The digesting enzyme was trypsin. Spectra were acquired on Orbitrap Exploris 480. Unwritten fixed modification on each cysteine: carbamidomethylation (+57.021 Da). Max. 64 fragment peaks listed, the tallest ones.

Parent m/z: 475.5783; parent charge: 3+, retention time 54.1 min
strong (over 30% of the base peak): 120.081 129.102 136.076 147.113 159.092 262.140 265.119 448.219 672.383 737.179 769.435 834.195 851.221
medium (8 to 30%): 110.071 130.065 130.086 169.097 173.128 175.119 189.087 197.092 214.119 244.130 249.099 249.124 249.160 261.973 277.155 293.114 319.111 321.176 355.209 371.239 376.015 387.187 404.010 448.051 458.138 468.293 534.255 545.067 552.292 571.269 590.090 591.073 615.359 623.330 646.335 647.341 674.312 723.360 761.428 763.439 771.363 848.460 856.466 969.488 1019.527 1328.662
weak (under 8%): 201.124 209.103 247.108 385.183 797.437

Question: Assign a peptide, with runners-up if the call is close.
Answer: IYEYSPGFIHAK, 0.99

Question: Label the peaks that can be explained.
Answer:
110.071  immonium H
120.081  immonium F
129.102  y1-H2O
130.086  y1-NH3
136.076  immonium Y
147.113  y1
201.124  y2-NH3
249.160  a2
277.155  b2
355.209  y3
468.293  y4
552.292  internal-PGFIH
615.359  y5
623.330  internal-PGFIHA
672.383  y6
769.435  y7
856.466  y8
1019.527  y9

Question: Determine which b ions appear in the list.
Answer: b2.

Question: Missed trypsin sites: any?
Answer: It has none.